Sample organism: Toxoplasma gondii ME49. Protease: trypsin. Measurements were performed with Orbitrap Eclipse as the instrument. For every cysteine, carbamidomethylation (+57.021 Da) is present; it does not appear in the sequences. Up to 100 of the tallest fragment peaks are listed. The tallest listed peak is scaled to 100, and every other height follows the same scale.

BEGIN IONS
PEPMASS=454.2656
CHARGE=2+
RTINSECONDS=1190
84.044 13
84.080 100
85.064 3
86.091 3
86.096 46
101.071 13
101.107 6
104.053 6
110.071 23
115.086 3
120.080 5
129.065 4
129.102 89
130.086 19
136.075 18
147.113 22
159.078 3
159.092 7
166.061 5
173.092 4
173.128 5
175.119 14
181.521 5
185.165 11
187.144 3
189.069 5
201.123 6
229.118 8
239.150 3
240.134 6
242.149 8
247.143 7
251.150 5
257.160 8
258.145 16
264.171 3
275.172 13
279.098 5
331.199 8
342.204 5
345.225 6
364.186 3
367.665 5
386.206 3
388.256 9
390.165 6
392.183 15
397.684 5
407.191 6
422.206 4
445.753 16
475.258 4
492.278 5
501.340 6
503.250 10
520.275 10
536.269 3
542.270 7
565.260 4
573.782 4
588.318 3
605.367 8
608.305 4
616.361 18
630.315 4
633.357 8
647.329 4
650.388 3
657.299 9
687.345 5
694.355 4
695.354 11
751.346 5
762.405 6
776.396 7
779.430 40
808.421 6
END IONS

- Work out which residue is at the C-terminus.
  Lysine, written K.

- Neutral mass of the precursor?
  906.517 Da, obtained as 2 × (m/z − 1.00728).

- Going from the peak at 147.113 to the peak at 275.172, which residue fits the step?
  Gap: 128.059 | Match: glutamine (Q) | Residue mass: 128.059

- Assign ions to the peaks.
  * 84.044 = Imm-Q-NH3
* 84.080 = Imm-K-NH3
* 86.096 = Imm-L/I
* 101.071 = Imm-Q
* 101.107 = a1
* 129.102 = y1-H2O
* 130.086 = y1-NH3
* 136.075 = Imm-Y
* 147.113 = y1
* 257.160 = y2-H2O
* 258.145 = y2-NH3
* 264.171 = a2
* 275.172 = y2
* 342.204 = int DIL
* 388.256 = y3
* 390.165 = b3-NH3
* 392.183 = int YDI
* 407.191 = b3
* 445.753 = precursor-NH3^2+
* 492.278 = a4
* 501.340 = y4
* 503.250 = b4-NH3
* 520.275 = b4
* 605.367 = a5
* 616.361 = y5
* 633.357 = b5
* 762.405 = y6-NH3
* 779.430 = y6

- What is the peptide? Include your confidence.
  KYDILQK
Assignment confidence: 99%